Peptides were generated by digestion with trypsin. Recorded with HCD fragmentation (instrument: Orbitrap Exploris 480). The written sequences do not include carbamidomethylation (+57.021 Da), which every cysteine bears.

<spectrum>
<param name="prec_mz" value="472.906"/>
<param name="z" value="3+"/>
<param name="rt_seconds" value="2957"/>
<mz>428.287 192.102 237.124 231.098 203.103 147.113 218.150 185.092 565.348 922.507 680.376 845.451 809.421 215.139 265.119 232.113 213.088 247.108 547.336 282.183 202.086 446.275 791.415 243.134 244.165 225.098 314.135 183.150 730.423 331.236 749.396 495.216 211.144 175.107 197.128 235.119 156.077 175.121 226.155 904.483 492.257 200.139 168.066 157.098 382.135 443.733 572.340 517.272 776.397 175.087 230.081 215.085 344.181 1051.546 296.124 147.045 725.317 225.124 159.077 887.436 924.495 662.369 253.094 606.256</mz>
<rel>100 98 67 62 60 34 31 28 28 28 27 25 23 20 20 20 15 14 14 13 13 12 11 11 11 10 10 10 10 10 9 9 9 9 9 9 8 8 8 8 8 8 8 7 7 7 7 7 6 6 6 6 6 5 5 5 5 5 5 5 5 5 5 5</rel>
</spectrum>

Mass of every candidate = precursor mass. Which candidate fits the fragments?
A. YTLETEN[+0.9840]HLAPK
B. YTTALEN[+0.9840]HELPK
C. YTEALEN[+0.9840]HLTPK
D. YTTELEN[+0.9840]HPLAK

D.

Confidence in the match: almost certain, 99%
Labelled peaks:
147.113  y1+
200.139  y2-H2O+
218.150  y2+
237.124  a2+
247.108  b2-H2O+
265.119  b2+
282.183  int(PLA)
331.236  y3+
344.181  int(TEL)
382.135  int(EN[+0.9840]H)
428.287  y4+
495.216  b4+
517.272  y9-H2O++
565.348  y5+
680.376  y6+
791.415  y7-H2O+
809.421  y7+
904.483  y8-H2O+
922.507  y8+
1051.546  y9+